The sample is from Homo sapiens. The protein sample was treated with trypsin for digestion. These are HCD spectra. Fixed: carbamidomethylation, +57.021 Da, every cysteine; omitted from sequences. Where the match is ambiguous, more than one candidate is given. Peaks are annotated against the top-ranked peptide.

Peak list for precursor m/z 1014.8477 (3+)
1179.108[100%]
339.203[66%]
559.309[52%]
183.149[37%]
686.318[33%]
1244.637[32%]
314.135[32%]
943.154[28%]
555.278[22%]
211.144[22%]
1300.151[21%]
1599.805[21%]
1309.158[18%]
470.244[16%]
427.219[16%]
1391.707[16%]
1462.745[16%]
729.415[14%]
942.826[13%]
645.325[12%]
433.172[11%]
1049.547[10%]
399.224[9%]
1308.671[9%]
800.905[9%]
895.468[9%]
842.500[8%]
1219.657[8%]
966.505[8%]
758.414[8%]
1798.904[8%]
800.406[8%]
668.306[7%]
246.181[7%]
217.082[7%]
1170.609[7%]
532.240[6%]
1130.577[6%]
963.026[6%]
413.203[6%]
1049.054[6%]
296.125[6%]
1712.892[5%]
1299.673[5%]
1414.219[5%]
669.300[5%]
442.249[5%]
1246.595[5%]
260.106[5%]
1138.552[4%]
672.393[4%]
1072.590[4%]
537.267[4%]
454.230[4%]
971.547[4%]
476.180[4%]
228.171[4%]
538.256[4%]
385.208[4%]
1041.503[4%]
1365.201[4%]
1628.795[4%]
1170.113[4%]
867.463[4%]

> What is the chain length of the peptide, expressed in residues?
Length: 28 residues.

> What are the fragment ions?
183.149 [internal PI-CO]; 211.144 [internal PI]; 217.082 [b(2)]; 228.171 [y(2)-H2O]; 246.181 [y(2)]; 260.106 [internal QM]; 296.125 [b(3)-H2O]; 314.135 [b(3)]; 339.203 [internal PIQ]; 385.208 [internal GDVL]; 399.224 [a(4)]; 413.203 [internal PSEV]; 427.219 [b(4)]; 433.172 [internal PYGD]; 454.230 [internal DPIQ]; 470.244 [internal PIQM]; 532.240 [internal PYGDV]; 537.267 [b(5)-H2O]; 538.256 [b(5)-NH3]; 555.278 [b(5)]; 559.309 [y(5)]; 645.325 [internal PYGDVL]; 668.306 [b(6)-H2O]; 672.393 [y(6)]; 686.318 [b(6)]; 729.415 [y(7)]; 800.406 [y(15)²⁺]; 800.905 [y(15)²⁺+i]; 842.500 [y(8)]; 963.026 [y(18)²⁺]; 971.547 [y(9)]; 1049.054 [y(20)²⁺]; 1049.547 [y(20)²⁺+i]; 1072.590 [y(10)]; 1130.577 [y(21)²⁺]; 1179.108 [y(22)²⁺]; 1219.657 [y(11)]; 1244.637 [y(23)²⁺]; 1300.151 [y(24)-NH3²⁺]; 1365.201 [y(25)²⁺]; 1391.707 [y(13)]; 1462.745 [y(14)]; 1599.805 [y(15)]; 1712.892 [y(16)]

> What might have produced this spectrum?
TDPIQMPYGDVLIHAGDFTELGLPSEVK (confident, 99%)